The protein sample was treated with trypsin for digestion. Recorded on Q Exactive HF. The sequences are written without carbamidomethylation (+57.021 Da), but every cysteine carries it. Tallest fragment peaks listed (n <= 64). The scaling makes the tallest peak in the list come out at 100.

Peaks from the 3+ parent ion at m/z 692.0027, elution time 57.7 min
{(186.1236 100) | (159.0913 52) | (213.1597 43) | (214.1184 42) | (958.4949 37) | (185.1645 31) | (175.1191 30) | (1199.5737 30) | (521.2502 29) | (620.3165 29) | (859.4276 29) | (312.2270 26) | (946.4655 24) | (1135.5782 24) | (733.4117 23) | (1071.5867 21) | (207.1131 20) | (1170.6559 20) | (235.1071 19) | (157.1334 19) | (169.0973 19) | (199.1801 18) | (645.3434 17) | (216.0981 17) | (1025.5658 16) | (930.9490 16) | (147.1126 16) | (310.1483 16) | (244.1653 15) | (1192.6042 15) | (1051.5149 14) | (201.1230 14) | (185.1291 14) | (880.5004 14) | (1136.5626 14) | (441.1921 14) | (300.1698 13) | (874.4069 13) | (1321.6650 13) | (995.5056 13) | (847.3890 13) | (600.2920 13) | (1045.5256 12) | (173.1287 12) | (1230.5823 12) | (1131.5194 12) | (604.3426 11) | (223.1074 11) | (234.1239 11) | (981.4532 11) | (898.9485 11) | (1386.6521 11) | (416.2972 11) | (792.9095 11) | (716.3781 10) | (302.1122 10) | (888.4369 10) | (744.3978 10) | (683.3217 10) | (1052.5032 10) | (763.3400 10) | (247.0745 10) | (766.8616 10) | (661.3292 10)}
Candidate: NVLTNFWGM(+15.99)DFTTDKLR
Posterior probability: 0.90
Not ruled out: -
Mods: oxidation on M9; Precursor mass error: -6.1 ppm; Backbone bonds with an ion: 9 of 16; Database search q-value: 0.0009; Observed mass: 2072.986 Da
Explained peaks: 175.1191 is y1 +R | 416.2972 is y3 +KL | 733.4117 is y6 +TTD | 880.5004 is y7 +F | 995.5056 is y8 +D | 1199.5737 is y10 +GM(+15.99) | 600.2920 is y10^2 | 766.8616 is y12^2 +FW | 874.4069 is y14^2 +TN | 930.9490 is y15^2 +L | 214.1184 is b2 +NV | 1135.5782 is y10-CH4SO | 898.9485 is y15-CH4SO^2 | 186.1236 is a2 | 159.0913 is immonium W
Probable second peptide in the scan: LVVIVDVIDQNR [z=2] - 213.1597 is b2 | 312.2270 is b3 | 744.3978 is y6 | 859.4276 is y7 | 958.4949 is y8